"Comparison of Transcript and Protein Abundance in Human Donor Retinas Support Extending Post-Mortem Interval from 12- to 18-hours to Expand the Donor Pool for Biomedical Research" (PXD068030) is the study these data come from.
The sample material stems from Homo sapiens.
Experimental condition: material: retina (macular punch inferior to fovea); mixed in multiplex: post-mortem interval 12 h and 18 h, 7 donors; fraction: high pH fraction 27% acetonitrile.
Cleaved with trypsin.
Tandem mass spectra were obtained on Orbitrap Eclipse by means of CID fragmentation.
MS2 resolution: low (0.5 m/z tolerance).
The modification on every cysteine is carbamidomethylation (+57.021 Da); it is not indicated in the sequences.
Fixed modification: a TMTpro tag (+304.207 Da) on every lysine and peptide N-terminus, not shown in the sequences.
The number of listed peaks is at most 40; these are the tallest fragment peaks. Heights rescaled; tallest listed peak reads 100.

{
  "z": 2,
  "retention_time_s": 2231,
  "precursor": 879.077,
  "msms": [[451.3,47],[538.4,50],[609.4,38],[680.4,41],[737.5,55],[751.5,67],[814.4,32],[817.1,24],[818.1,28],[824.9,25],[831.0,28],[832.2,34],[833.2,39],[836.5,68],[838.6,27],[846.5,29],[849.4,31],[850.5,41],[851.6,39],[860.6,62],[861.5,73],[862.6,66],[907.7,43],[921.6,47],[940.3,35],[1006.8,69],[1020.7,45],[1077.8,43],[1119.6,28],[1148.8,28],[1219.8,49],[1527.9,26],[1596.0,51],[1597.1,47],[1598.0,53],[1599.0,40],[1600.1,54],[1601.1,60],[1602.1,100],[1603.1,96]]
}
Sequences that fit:
1. KVAVAAASK	0.99
Modifications: only the fixed ones | Formula: C61[13C]21H144N14[15N]6O20 | Monoisotopic mass: 1756.1392 Da | Share of listed intensity explained: 39% | Cleavages seen: 8 of 8 | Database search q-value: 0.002 | Neutral mass: 1756.139 Da | Order not fixed by the main ion series: none
Peak assignments:
* 451.3 = y1
* 538.4 = y2
* 609.4 = y3
* 680.4 = y4
* 737.5 = b1
* 751.5 = y5
* 836.5 = b2
* 850.5 = y6
* 907.7 = b3
* 921.6 = y7
* 1006.8 = b4
* 1020.7 = y8
* 1077.8 = b5
* 1148.8 = b6
* 1219.8 = b7